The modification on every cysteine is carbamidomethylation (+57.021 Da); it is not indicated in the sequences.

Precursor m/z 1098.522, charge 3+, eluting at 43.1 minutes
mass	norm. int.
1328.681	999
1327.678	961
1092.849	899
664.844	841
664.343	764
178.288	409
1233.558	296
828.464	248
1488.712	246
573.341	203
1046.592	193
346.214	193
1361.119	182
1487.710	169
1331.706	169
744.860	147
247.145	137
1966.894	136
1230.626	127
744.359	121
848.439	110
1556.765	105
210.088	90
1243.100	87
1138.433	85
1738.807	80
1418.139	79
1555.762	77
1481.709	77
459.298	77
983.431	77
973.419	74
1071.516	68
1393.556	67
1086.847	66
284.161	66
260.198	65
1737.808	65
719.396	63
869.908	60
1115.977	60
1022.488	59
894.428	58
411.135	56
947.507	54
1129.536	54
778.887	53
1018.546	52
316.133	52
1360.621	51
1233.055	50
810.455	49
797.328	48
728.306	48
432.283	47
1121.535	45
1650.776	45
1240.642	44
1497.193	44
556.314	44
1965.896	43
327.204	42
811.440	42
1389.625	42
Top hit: VFVINPGTPN[Deamidated]AECGVSYCPPDAVEATDTALK
Confidence: 70%
Could also be: VFVINPGTPNAECGVSYCPPDAVEATDTALK at M+1 (20%)
A deamidated peptide is hard to tell from a heavier isotope of the unmodified one.
Measured neutral mass: 3292.544 Da
Fragment ions under the best match: [(260.20, "y2"), (432.28, "y4"), (719.40, "y7"), (848.44, "y8"), (947.51, "y9"), (1018.55, "y10"), (1230.63, "y12"), (1327.68, "y13"), (664.34, "y13^2+"), (1487.71, "y14"), (744.36, "y14^2+"), (1650.78, "y15"), (1737.81, "y16"), (1233.56, "y23^2+"), (1361.12, "y26^2+"), (1418.14, "y27^2+"), (247.15, "b2"), (346.21, "b3"), (459.30, "b4"), (573.34, "b5"), (828.46, "b8"), (556.31, "b5-17"), (810.46, "b8-18"), (811.44, "b8-17"), (1092.85, "parent-17^3+"), (327.20, "int. VIN"), (411.14, "int. SYC"), (664.84, "y13^2+ M+1"), (744.86, "y14^2+ M+1"), (1328.68, "y13 M+1"), (1488.71, "y14 M+1"), (1738.81, "y16 M+1")]

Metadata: Species: Escherichia coli. Whole-cell cross-linking of E. coli, RpoB pull-down, digestion, peptide size-exclusion chromatography fractionation; LC-MS/MS on Orbitrap Fusion Lumos. Experimental condition: fraction: peptide SEC fraction 6. Enzyme: trypsin. The mass spectrometer used was Orbitrap Fusion Lumos, with HCD as the fragmentation method.